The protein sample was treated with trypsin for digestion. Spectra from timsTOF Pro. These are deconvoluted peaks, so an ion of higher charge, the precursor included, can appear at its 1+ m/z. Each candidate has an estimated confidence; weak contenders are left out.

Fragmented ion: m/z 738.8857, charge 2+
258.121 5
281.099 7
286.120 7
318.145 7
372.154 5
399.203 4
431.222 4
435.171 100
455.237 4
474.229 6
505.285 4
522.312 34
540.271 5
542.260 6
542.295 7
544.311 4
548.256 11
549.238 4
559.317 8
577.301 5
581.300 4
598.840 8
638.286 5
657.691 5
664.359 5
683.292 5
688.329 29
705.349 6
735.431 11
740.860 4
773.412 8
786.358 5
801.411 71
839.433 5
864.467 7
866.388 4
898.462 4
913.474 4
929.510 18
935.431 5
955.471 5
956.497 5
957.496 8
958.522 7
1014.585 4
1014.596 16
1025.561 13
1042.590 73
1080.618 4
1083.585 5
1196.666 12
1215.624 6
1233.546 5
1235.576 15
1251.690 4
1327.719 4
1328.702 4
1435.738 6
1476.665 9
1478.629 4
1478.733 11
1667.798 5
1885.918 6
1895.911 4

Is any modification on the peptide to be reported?
Nope.

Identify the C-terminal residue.
Methionine (M)

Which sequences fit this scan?
LKPGYLEQLPGMM - high

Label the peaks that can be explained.
281.099 -> y2, 286.120 -> internal-PGM, 318.145 -> internal-PGY, 399.203 -> internal-LPGM, 435.171 -> y4, 542.295 -> b5-NH3, 548.256 -> y5, 559.317 -> b5, 598.840 -> b11 2+, 664.359 -> b12 2+, 688.329 -> internal-PGYLEQ, 929.510 -> b8, 1014.596 -> a9, 1025.561 -> b9-NH3, 1042.590 -> b9, 1196.666 -> b11, 1235.576 -> y11, 1327.719 -> b12